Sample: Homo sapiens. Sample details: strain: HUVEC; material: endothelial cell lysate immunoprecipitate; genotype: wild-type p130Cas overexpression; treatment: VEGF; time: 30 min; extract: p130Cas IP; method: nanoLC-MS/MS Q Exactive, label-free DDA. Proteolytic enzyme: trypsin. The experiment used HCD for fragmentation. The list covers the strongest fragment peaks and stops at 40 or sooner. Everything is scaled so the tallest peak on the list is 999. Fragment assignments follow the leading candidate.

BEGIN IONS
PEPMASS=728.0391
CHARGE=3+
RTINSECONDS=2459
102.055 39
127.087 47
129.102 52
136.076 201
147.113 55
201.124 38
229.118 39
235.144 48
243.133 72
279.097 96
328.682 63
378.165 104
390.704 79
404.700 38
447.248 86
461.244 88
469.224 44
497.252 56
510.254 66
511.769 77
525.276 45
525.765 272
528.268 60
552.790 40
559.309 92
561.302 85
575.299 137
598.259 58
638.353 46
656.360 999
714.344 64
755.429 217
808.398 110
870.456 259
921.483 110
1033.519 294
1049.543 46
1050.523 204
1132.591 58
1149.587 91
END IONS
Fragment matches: immonium E at 102.055, a(2) at 127.087, y(1)-H2O at 129.102, immonium Y at 136.076, y(1) at 147.113, int EV-CO at 201.124, int EV at 229.118, int LE at 243.133, int YD at 279.097, y(6)^2 at 328.682, int VYD at 378.165, b(8)^2 at 404.700, b(9)^2 at 461.244, int PPSVE at 510.254, b(10)^2 at 525.765, y(5) at 559.309, b(11)^2 at 575.299, b(6) at 598.259, y(6)-H2O at 638.353, y(6) at 656.360, b(13)^2 at 714.344, y(7) at 755.429, b(8) at 808.398, y(8) at 870.456, b(9) at 921.483, y(9) at 1033.519, b(10) at 1050.523, y(10) at 1132.591, b(11) at 1149.587
Best candidate: GPN[+0.9840]GRDPLLEVYDVPPSVEK, probability 99%
Elemental formula: C97H152N24O33
Precursor error: +0.0 ppm
Backbone bonds with an ion: 10 of 19
Neutral mass: 2181.095 Da
Order not fixed by the main ion series: G1-D6, P7-L8, P16-E19